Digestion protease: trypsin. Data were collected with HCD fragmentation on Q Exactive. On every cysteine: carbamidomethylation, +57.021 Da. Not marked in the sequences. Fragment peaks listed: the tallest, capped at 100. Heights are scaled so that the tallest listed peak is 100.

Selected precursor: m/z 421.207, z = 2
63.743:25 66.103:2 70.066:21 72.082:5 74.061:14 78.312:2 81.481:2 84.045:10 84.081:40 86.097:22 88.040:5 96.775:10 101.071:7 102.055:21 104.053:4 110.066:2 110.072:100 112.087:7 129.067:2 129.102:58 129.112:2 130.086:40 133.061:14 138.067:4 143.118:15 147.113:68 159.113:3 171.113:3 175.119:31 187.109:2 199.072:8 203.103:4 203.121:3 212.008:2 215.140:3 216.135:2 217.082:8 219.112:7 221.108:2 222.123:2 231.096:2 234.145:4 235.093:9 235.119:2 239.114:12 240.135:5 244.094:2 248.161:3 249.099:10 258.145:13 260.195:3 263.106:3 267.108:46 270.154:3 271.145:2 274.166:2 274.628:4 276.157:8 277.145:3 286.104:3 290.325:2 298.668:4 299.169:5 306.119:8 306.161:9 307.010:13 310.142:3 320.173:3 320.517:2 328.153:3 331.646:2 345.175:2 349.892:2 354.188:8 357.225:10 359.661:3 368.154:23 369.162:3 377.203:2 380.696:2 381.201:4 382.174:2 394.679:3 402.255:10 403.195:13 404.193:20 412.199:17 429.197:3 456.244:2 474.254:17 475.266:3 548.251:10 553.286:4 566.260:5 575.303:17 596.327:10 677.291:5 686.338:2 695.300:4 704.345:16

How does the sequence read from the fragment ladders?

Precursor: m/z 421.207; charge: 2+; neutral mass: 840.399 Da.

The y series is read from the C-terminus and starts from water plus a proton (19.018):
y1 147.113: +128.095 = K
y2 276.157: +129.044 = E
y3 377.203: +101.046 = T
y4 474.254: +97.051 = P
y5 575.303: +101.049 = T
y6 704.345: +129.042 = E
MH+ - last y ion: 137.06 = H

Reading the b ions from the N-terminus, with a proton (1.007) as the start:
b2 267.108: +266.101 = a gap that fits E + H (order open)
b3 368.154: +101.046 = T
b5 566.260: +198.106 = a gap that fits P + T (order open)
b6 695.300: +129.040 = E
From the last b ion to the whole peptide (MH+ - H2O): 128.10 = K

The match is the peptide HETPTEK. Its calculated mass is 840.398 Da.

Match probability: 99%
Annotated peaks: 70.07 Imm-P | 74.06 Imm-T | 84.05 Imm-E-H2O | 84.08 Imm-K-NH3 | 102.06 Imm-E | 110.07 Imm-H | 129.10 y1-H2O | 130.09 y1-NH3 | 147.11 y1 | 203.10 int ET-CO | 231.10 int ET | 239.11 a2 | 249.10 b2-H2O | 258.15 y2-H2O | 267.11 b2 | 274.63 b5-H2O²⁺ | 276.16 y2 | 310.14 int ETP-H2O | 328.15 int ETP | 368.15 b3 | 377.20 y3 | 412.20 parent-H2O²⁺ | 429.20 int ETPT | 456.24 y4-H2O | 474.25 y4 | 548.25 b5-H2O | 566.26 b5 | 575.30 y5 | 677.29 b6-H2O | 686.34 y6-H2O | 695.30 b6 | 704.35 y6